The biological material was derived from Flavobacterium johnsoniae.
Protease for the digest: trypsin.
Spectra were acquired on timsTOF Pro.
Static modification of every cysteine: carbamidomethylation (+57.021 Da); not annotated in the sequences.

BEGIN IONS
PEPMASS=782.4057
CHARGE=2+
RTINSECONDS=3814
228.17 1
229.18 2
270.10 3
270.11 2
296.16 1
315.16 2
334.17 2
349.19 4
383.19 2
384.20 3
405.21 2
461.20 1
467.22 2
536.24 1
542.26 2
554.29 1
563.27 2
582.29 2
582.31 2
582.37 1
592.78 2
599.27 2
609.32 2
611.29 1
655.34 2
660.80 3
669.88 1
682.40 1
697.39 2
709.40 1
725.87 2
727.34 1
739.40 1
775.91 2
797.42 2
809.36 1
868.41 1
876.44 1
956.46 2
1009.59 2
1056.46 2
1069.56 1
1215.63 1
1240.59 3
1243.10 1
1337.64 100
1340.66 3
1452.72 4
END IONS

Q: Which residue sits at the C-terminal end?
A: It is lysine (K).

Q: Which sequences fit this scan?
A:
#1 LLPGDLSEKFDMAK (99%)

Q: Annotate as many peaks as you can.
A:
270.11: internal PGD
349.19: y3+
383.19: internal LPGD
599.27: internal PGDLSE
611.29: y5+
660.80: y12-NH3++
725.87: y13++
1215.63: b11+
1240.59: y11+
1337.64: y12+